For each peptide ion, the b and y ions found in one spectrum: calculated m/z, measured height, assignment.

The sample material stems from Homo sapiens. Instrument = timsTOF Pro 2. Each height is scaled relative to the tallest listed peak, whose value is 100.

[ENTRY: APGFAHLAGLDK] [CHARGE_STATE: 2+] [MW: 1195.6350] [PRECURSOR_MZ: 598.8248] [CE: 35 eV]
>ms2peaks
<262.140, 55> <y_2>
<373.187, 51> <b_4>
<375.224, 13> <y_3>
<432.245, 60> <y_4>
<444.224, 63> <b_5>
<503.282, 87> <y_5>
<581.283, 40> <b_6>
<616.366, 56> <y_6>
<694.367, 50> <b_7>
<753.425, 100> <y_7>
<765.404, 48> <b_8>
<822.426, 39> <b_9>
<824.462, 59> <y_8>
<935.510, 27> <b_10>
<971.531, 36> <y_9>
<1028.552, 59> <y_10>
<1050.537, 14> <b_11>
<1125.605, 16> <y_11>
END

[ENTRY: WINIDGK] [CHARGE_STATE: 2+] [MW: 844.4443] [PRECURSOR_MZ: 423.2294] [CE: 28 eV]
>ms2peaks
<204.134, 41> <y_2>
<300.171, 45> <b_2>
<319.161, 45> <y_3>
<414.214, 52> <b_3>
<432.245, 34> <y_4>
<546.288, 42> <y_5>
<659.372, 100> <y_6>
<699.346, 58> <b_6>
END

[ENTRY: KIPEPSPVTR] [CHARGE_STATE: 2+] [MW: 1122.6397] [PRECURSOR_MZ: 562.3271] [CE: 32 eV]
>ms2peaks
<242.186, 22> <b_2>
<468.282, 14> <b_4>
<472.288, 9> <y_4>
<559.320, 23> <y_5>
<656.373, 100> <y_6>
<785.415, 17> <y_7>
<882.468, 63> <y_8>
<995.552, 12> <y_9>
END

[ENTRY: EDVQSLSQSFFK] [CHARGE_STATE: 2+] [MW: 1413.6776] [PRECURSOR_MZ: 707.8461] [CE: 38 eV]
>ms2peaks
<245.077, 56> <b_2>
<294.181, 52> <y_2>
<441.250, 32> <y_3>
<472.204, 48> <b_4>
<528.282, 50> <y_4>
<559.236, 50> <b_5>
<656.340, 30> <y_5>
<672.320, 52> <b_6>
<743.372, 76> <y_6>
<759.352, 26> <b_7>
<856.456, 66> <y_7>
<887.411, 39> <b_8>
<943.488, 100> <y_8>
<974.443, 17> <b_9>
<1071.547, 85> <y_9>
<1170.615, 23> <y_10>
END

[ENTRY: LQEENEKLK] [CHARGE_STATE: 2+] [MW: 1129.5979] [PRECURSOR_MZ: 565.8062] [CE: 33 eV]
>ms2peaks
<260.197, 15> <y_2>
<371.193, 6> <b_3>
<388.292, 70> <y_3>
<517.334, 27> <y_4>
<631.377, 59> <y_5>
<743.321, 55> <b_6>
<760.420, 32> <y_6>
<871.416, 13> <b_7>
<889.463, 100> <y_7>
<984.500, 33> <b_8>
<1017.521, 28> <y_8>
END

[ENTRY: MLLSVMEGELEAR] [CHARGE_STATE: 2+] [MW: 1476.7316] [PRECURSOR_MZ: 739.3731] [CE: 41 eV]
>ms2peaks
<245.132, 64> <b_2>
<246.156, 44> <y_2>
<358.216, 69> <b_3>
<375.199, 33> <y_3>
<617.325, 32> <y_5>
<674.347, 96> <y_6>
<803.389, 48> <y_7>
<804.399, 66> <b_7>
<934.430, 82> <y_8>
<1033.498, 100> <y_9>
<1103.547, 61> <b_10>
<1120.530, 66> <y_10>
<1233.614, 83> <y_11>
END

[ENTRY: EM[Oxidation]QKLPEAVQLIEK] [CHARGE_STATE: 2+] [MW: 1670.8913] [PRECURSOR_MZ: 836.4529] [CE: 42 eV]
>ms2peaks
<389.239, 41> <y_3>
<405.144, 51> <b_3>
<502.324, 39> <y_4>
<533.239, 35> <b_4>
<630.382, 30> <y_5>
<646.323, 63> <b_5>
<729.451, 100> <y_6>
<800.488, 54> <y_7>
<943.455, 17> <b_8>
<1026.583, 49> <y_9>
<1042.524, 22> <b_9>
<1139.667, 69> <y_10>
<1170.582, 29> <b_10>
<1267.762, 32> <y_11>
<1395.821, 22> <y_12>
<1396.750, 25> <b_12>
<1525.793, 17> <b_13>
END